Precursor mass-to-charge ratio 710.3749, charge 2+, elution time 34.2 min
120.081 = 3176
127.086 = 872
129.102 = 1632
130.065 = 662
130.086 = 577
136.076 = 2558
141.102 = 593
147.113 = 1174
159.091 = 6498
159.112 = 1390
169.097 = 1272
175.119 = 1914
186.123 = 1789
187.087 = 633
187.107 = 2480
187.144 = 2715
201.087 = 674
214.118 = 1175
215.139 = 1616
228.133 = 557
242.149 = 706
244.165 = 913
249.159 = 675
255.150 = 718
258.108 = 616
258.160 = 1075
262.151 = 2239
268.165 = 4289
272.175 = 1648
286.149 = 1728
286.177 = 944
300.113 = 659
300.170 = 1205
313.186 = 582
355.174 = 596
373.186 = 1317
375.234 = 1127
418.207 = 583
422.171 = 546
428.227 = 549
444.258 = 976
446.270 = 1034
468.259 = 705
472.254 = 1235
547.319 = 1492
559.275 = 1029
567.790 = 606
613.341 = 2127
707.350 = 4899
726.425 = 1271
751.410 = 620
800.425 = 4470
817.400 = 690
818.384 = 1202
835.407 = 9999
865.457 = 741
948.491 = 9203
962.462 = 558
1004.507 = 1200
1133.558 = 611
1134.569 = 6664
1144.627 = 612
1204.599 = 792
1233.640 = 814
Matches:
#1 VSVWLQC(+57.02)TAISR 99%
Molecular formula: C62H102N18O18S
Calculated mass: 1418.7340 Da
Matched intensity: 62%
Bond coverage: 10 of 11
Protein: Carboxypeptidase E (CPE, P16870)
Species: Homo sapiens
Neutral mass: 1418.735 Da
Interpreted peaks: 175.119 y1, 262.151 y2, 375.234 y3, 446.270 y4, 547.319 y5, 707.350 y6, 835.407 y7, 418.207 y7++, 948.491 y8, 1134.569 y9, 567.790 y9++, 1233.640 y10, 187.107 b2, 286.177 b3, 472.254 b4, 817.400 y7-H2O, 818.384 y7-NH3, 559.275 y9-NH3++, 169.097 b2-H2O, 268.165 b3-H2O, 159.112 a2, 444.258 a4, 242.149 LQ internal, 272.175 WL-CO internal, 300.170 WL internal, 355.174 SVW-H2O internal, 373.186 SVW internal, 428.227 WLQ internal, 159.091 immonium W

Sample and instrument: organism=Homo sapiens. Recorded for this sample: material: urine; clinical group: healthy; extract: protein fraction (ultrafiltration retentate, digested); fraction: fraction 3-5; method: LC-MS/MS, Q Exactive. Fragmentation was done with HCD.